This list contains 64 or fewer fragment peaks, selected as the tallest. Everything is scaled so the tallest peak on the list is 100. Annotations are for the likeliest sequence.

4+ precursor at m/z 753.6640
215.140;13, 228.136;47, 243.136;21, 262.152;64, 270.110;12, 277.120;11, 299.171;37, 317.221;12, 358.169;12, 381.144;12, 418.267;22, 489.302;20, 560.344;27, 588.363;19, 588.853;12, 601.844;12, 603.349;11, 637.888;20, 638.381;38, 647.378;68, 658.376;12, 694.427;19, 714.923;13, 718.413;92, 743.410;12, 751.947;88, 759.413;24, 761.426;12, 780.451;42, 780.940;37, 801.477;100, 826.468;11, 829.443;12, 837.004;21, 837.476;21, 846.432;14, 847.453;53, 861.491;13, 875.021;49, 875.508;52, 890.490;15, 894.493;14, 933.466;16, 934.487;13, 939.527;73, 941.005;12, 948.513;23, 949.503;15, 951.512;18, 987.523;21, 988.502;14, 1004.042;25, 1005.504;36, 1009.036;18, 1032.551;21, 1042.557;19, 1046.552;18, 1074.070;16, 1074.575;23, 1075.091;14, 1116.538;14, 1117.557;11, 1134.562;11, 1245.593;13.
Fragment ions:
b2+: 228.136
int FE: 277.120
b3+: 299.171
y3+: 317.221
y4+: 418.267
y5+: 489.302
y6+: 560.344
b12++: 637.888
y7+: 647.378
b13++: 694.427
y8+: 718.413
b14++: 751.947
b15++: 801.477
y9-H2O+: 829.443
y9+: 847.453
b16++: 875.021
b17++: 939.527
b9+: 948.513
y11-H2O+: 987.523
y11-NH3+: 988.502
b18++: 1004.042
y11+: 1005.504
b19++: 1032.551
b20-H2O++: 1074.070
b20-NH3++: 1074.575
y12-H2O+: 1116.538
y12-NH3+: 1117.557
y12+: 1134.562
y13-H2O+: 1245.593
Peptide: NLAVSQVVHK[Dimethyl]AVLDVFEEGTEASAATAVK [moderate, 80%]

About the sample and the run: Sample source (organism): Homo sapiens. Experimental condition: material: kidney biopsy, formalin-fixed paraffin-embedded; clinical group: focal segmental glomerulosclerosis (children). Peptides were produced with trypsin as the protease. Instrument: Q Exactive HF (fragmentation by HCD).